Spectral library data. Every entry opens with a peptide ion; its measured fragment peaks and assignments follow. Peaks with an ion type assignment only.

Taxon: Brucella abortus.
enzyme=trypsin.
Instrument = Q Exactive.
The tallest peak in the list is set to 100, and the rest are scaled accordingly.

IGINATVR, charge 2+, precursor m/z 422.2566
158.093	3	y1-NH3
171.113	14	b2
175.118	20	y1
186.087	1	int NA
228.134	3	int IN
257.160	3	y2-NH3
274.188	4	y2
285.156	3	int GIN
358.208	1	y3-NH3
375.236	11	y3
429.246	2	y4-NH3
446.273	19	y4
542.306	1	y5-H2O
543.290	9	y5-NH3
560.316	65	y5
673.399	19	y6
712.416	1	y7-H2O
713.397	6	y7-NH3
730.422	100	y7
Estimated confidence: high

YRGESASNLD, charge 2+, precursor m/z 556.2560
134.046	3	y1
247.129	5	y2
343.164	11	y3-H2O
376.178	3	b7++
506.232	4	b4
593.266	4	b5
636.311	12	a6
664.306	20	b6
723.346	4	a7
733.325	14	b7-H2O
751.337	19	b7
837.383	21	a8
848.361	5	b8-NH3
865.383	100	b8
Estimated confidence: high